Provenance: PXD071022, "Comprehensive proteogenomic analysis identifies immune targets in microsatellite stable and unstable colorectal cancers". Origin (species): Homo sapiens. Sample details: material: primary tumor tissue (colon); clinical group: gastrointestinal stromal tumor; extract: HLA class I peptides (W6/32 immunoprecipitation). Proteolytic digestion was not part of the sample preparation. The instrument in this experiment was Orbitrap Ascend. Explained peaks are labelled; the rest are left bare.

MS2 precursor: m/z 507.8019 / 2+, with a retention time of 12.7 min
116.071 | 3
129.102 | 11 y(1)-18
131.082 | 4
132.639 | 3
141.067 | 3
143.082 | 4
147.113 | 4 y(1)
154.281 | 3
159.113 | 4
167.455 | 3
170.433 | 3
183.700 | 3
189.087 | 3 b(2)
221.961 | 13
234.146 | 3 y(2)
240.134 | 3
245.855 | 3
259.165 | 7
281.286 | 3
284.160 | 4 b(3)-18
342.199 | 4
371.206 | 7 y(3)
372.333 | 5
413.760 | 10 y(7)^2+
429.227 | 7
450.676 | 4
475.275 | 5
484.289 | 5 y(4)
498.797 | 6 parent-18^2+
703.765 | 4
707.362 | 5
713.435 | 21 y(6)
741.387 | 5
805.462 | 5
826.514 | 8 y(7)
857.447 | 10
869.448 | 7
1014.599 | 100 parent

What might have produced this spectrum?
- STITKIHSK, firm, 99%

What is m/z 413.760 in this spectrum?
m/z 413.760 is labelled y(7)^2+, which refers to the last 7 residues (ITKIHSK), charge 2+.